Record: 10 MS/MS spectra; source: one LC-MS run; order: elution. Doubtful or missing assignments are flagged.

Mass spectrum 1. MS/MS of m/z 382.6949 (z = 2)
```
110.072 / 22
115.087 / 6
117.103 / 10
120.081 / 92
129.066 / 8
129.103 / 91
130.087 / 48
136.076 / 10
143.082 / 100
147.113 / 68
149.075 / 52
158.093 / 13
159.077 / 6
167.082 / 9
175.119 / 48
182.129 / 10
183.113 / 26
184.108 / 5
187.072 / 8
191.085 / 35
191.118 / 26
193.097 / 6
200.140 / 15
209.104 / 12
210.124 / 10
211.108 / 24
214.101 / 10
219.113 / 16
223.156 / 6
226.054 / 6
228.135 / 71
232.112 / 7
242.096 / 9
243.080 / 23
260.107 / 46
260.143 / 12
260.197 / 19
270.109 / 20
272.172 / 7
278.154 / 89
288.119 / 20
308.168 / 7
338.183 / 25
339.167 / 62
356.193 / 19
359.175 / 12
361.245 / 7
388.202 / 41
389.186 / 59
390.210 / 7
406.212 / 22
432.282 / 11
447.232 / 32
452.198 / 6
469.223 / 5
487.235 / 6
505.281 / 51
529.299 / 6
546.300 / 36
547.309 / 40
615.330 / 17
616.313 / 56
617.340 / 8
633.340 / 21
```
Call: not identified

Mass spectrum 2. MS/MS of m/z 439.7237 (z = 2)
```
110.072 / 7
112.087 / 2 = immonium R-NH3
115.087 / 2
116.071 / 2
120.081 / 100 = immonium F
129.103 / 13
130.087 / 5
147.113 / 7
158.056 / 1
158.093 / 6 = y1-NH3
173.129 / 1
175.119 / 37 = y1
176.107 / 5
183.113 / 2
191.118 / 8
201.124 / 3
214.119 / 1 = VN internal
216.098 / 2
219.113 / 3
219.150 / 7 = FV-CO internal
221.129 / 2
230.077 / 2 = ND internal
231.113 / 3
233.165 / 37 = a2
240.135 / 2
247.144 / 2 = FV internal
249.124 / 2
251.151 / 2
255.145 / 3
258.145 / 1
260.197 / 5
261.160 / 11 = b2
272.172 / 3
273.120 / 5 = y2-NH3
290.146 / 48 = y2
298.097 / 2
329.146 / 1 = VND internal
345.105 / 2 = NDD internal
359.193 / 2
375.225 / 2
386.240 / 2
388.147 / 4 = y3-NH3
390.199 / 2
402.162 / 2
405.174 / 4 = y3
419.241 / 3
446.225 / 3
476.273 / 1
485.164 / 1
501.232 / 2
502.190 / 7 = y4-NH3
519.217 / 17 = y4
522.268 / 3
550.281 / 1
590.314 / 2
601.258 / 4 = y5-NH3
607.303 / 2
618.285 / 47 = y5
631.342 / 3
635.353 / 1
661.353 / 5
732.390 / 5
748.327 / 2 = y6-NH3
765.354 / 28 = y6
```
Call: IFVNDDR - 0.95

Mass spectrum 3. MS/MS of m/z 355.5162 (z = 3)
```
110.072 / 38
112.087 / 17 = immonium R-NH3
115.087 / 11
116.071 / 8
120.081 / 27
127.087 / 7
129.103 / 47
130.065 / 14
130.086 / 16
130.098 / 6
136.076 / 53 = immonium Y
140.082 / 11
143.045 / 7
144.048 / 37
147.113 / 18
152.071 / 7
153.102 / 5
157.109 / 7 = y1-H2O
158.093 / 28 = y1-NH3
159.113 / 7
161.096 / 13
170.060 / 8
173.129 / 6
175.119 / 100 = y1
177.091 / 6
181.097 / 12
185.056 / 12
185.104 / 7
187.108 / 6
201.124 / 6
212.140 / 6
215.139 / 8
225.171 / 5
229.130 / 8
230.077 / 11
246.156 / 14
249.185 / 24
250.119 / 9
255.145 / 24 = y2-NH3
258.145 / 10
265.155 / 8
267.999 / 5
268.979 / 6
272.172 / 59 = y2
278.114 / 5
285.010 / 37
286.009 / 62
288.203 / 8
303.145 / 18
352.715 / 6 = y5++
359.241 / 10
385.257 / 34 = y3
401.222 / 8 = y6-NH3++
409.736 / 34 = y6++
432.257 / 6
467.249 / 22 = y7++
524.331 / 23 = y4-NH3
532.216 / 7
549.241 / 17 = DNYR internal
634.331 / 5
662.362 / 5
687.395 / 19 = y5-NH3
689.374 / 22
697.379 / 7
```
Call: MDNYRIPR - 0.98

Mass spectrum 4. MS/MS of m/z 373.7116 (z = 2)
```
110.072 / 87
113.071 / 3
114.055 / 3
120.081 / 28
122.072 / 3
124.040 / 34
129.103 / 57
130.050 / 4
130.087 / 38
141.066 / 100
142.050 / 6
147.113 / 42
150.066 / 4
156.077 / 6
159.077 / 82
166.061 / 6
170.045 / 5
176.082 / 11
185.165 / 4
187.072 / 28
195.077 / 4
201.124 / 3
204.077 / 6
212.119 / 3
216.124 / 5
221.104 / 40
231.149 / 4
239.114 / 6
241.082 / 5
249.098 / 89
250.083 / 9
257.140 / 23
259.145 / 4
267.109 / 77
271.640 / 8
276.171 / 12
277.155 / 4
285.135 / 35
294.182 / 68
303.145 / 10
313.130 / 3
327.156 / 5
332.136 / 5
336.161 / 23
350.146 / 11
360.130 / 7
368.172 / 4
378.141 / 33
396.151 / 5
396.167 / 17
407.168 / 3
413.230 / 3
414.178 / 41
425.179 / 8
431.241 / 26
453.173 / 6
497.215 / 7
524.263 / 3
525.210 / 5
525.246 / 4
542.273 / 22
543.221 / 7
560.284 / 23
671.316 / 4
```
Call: none found

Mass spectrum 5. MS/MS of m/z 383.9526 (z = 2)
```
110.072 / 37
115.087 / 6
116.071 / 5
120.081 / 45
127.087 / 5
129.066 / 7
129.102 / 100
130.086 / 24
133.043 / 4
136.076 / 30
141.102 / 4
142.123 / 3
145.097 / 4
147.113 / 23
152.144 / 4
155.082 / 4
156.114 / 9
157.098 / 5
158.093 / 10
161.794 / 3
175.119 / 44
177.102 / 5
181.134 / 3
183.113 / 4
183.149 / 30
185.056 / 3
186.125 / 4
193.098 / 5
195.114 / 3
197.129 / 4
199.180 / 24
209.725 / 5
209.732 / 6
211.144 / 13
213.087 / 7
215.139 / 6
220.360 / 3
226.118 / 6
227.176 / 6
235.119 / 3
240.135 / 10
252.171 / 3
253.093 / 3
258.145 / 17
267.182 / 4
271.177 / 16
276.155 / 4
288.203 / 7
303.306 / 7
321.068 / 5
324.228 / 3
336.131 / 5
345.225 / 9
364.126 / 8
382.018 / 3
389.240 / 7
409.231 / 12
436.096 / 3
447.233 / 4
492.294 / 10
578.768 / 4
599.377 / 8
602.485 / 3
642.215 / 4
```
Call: unknown

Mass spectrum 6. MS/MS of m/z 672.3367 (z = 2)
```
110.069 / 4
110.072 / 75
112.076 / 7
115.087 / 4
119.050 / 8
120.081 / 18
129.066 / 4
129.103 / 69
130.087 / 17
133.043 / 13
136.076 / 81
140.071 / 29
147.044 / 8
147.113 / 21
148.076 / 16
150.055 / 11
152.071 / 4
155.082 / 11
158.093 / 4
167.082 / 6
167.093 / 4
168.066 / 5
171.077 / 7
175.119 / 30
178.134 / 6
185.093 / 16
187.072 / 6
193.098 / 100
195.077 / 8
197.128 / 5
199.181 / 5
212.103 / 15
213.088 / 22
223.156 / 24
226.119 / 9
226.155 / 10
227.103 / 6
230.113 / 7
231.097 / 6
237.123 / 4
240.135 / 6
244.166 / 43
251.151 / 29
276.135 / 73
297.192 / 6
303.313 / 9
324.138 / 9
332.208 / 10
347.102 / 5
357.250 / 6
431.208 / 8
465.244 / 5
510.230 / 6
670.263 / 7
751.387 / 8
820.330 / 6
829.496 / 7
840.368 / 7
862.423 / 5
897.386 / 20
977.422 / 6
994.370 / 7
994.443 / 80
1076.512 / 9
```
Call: unassigned

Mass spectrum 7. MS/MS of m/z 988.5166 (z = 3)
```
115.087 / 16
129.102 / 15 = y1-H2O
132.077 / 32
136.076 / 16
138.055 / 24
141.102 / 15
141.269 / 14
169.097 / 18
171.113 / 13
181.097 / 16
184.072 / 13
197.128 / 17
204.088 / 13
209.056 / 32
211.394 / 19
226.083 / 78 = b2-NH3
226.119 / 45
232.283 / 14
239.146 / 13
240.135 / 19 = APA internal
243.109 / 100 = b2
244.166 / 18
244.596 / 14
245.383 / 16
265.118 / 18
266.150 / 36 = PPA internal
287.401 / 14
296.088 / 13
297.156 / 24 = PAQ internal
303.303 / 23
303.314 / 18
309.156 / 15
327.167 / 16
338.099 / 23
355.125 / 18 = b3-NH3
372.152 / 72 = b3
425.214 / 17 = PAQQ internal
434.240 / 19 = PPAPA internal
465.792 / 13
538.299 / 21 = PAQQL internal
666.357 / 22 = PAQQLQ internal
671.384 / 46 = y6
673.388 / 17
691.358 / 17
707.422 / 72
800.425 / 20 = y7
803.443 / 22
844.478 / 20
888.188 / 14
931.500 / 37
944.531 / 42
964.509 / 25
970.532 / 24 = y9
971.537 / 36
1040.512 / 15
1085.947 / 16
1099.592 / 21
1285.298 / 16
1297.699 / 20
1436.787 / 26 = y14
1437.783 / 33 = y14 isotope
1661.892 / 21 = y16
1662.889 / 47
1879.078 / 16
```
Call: NQEPPAPAQQLQPQPAAVQGLEPARAEK - 0.90

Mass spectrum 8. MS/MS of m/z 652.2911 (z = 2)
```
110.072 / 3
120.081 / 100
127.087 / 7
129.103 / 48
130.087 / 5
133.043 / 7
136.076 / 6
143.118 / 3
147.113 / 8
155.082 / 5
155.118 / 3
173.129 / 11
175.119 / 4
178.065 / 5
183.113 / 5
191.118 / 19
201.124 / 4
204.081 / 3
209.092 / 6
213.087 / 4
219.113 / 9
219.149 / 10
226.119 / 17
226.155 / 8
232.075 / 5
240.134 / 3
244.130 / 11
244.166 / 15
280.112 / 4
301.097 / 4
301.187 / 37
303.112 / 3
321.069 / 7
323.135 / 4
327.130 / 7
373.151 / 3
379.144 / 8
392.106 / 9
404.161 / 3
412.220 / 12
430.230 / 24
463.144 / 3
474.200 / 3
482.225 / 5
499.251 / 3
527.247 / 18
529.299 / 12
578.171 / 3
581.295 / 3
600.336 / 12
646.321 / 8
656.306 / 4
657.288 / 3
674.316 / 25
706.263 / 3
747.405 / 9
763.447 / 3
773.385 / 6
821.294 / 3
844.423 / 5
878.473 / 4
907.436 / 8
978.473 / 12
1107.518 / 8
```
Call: no reliable match

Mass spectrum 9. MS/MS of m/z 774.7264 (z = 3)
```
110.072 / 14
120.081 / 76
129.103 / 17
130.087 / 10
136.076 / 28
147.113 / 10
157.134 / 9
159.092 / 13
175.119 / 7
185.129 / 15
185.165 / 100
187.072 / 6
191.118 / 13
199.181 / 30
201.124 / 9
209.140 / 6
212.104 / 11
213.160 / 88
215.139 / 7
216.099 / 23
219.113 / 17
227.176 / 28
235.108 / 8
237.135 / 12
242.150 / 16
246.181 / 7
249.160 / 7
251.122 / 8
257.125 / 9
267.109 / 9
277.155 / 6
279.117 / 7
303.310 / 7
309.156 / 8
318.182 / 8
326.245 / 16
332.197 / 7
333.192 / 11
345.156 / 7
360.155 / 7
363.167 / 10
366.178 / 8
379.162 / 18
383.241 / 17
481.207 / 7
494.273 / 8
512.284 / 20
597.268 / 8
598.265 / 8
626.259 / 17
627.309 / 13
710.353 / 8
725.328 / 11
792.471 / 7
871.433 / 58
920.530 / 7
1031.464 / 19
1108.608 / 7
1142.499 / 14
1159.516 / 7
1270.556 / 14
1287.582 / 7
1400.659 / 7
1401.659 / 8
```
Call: none found

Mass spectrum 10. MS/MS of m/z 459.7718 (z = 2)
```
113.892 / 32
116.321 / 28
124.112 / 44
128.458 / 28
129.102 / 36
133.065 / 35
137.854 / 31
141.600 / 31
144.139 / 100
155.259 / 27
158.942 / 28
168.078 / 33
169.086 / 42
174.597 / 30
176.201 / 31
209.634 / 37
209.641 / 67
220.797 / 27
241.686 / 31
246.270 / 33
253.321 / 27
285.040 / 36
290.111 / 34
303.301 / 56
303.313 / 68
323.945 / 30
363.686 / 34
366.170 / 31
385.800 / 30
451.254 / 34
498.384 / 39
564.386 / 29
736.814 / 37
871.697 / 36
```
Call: unknown

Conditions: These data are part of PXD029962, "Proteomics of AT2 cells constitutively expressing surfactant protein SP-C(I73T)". Biological source: Mus musculus. Proteomic comparison of isolated lung alveolar type 2 cells from postnatal day 21 mice. Mice carry the surfactant protein C I73T knock-in mutation, with or without AT2-specific Emc3 deletion, and are compared with controls. The aim is to see how Emc3 loss changes the proteome altered by the mutation. Recorded for this sample: strain: C57BL/6J; material: isolated lung alveolar type 2 cells; genotype: Sftpc I73T knock-in (I73T/CreERT). Proteolysis was carried out with trypsin. MS2 spectra: HCD, acquired on Q Exactive HF.